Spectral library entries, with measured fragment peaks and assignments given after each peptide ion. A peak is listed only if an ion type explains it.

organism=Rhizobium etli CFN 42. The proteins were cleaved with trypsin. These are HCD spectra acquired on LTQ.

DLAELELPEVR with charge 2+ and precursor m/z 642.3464
173.093 5 internal-AE-CO
175.119 13 y1
185.129 3 internal-LA
201.088 32 internal-AE
201.124 87 a2
215.140 4 internal-EL-CO
229.119 71 b2
243.135 10 internal-EL
274.188 21 y2
282.146 4 b3-H2O
300.156 43 b3
314.172 14 internal-LAE
326.171 3 internal-PEV
401.204 8 a4
411.189 5 b4-H2O
429.199 31 b4
443.215 6 internal-AELE
483.257 8 y4-NH3
500.284 86 y4
514.289 4 a5
542.283 8 b5
613.368 63 y5
671.326 9 b6
724.399 5 y6-H2O
742.411 100 y6
855.495 97 y7
966.528 8 y8-H2O
984.538 64 y8
1055.576 53 y9
Confidence in the match: 99%

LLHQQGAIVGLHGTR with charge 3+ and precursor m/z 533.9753
110.072 33 imm. H
175.119 24 y1
199.181 14 a2
235.628 29 y4²⁺
266.125 10 internal-HQ
292.169 6 y5²⁺
320.681 22 y6²⁺
333.189 33 y3
364.235 22 b3
370.215 27 y7²⁺
374.709 7 b7²⁺
409.220 28 internal-LHGT
458.586 77 y13³⁺
470.248 45 y4
490.787 6 y10²⁺
492.293 6 b4
496.280 12 y14³⁺
528.300 5 precursor-NH3³⁺
546.305 9 y11-NH3²⁺
583.332 14 y5
609.840 17 y12-H2O²⁺
610.335 22 y12-NH3²⁺
618.845 7 y12²⁺
620.350 6 b5
640.354 100 y6
677.371 5 b6
687.374 20 y13²⁺
739.422 53 y7
748.411 52 b7
852.506 13 y8
861.495 35 b8
980.567 12 y10
1017.586 12 b10
1108.625 6 y11
1130.671 6 b11
Confidence in the match: 99%